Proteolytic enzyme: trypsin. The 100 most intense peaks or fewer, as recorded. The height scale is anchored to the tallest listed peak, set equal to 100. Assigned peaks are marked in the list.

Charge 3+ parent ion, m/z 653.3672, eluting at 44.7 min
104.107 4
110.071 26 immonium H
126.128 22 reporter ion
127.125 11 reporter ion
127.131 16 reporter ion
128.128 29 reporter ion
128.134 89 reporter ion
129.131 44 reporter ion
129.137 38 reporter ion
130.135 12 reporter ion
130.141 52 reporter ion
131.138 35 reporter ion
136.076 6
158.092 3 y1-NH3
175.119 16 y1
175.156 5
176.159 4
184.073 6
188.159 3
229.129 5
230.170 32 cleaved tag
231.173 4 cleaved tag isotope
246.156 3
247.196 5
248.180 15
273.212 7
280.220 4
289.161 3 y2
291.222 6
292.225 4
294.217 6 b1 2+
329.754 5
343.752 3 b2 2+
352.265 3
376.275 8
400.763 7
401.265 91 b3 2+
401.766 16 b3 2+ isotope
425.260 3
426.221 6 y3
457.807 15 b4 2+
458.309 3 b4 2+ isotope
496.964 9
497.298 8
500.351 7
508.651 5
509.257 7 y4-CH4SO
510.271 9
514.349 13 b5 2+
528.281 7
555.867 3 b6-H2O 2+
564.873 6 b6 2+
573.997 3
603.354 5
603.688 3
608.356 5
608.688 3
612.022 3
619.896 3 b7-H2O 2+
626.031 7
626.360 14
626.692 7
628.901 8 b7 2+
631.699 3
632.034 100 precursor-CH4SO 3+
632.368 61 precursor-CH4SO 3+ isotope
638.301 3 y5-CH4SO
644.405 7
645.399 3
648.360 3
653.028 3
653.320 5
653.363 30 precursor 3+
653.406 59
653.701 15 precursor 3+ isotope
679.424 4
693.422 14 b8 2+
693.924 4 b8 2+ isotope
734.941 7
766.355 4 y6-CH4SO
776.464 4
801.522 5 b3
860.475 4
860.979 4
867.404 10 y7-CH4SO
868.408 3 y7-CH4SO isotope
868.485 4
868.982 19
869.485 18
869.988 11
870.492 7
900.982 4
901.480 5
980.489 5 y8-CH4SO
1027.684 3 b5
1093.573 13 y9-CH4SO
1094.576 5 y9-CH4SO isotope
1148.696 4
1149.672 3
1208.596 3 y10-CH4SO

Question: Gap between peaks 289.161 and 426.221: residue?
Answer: Spacing 137.060 -> histidine (H), residue mass 137.059.

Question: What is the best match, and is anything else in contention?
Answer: [TMT6plex]-K[TMT6plex]VDILTQEM[Oxidation]HNR
P(correct): 99%

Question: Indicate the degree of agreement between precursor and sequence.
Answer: The calculated m/z equals 653.3680; accordingly, the error equals -1.2 ppm.